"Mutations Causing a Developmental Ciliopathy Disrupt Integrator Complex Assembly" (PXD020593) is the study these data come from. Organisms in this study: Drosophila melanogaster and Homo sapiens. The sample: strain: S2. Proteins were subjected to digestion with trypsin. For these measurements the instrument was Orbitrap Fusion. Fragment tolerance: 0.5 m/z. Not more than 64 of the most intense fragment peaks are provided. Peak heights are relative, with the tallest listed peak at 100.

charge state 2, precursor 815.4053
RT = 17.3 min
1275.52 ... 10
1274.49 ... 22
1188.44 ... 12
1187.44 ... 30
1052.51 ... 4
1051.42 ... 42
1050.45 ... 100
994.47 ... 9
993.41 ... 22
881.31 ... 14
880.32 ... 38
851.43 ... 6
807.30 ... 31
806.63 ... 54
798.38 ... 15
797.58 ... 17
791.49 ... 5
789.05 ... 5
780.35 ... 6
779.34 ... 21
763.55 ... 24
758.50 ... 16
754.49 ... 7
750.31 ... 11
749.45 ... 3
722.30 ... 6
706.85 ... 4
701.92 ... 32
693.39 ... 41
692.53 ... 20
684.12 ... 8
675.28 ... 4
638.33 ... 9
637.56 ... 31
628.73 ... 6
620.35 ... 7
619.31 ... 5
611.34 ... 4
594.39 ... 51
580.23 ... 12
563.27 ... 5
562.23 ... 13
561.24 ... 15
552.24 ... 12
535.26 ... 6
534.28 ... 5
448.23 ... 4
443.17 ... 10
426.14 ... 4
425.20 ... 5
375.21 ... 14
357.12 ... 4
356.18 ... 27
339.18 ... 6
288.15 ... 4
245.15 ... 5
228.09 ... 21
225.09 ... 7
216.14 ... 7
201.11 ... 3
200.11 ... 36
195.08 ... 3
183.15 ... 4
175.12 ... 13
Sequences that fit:
1) NLQSHGLTSMGESLR, probability 0.99
Mods: none
Formula: C66H112N22O24S
Monoisotopic mass: 1628.7941 Da
Mass error: +1.2 ppm
Explained intensity: 76%
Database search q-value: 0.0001
Protein match: Integrator complex subunit 6 (IntS6, Q9W485)
Location: 82-96
Organism: Drosophila melanogaster
Neutral mass: 1628.796 Da
Explained peaks:
y1+: 175.12
a2+: 200.11
b2+: 228.09
y2+: 288.15
b3-NH3+: 339.18
b3+: 356.18
y3+: 375.21
b4-H2O+: 425.20
b4+: 443.17
b10++: 535.26
a5+: 552.24
y5+: 561.24
b5+: 580.23
y11++: 594.39
b6-H2O+: 619.31
b6-NH3+: 620.35
y12++: 637.56
y6-NH3+: 675.28
y13++: 701.92
a7+: 722.30
y14-H2O++: 749.45
b7+: 750.31
y14++: 758.50
y7+: 779.34
y7+ isotope: 780.35
precursor-H2O++: 806.63
precursor-NH3++: 807.30
b8+: 851.43
y8+: 880.32
y8+ isotope: 881.31
y9+: 993.41
y9+ isotope: 994.47
y10+: 1050.45
y10+ isotope: 1051.42
y11+: 1187.44
y11+ isotope: 1188.44
y12+: 1274.49
y12+ isotope: 1275.52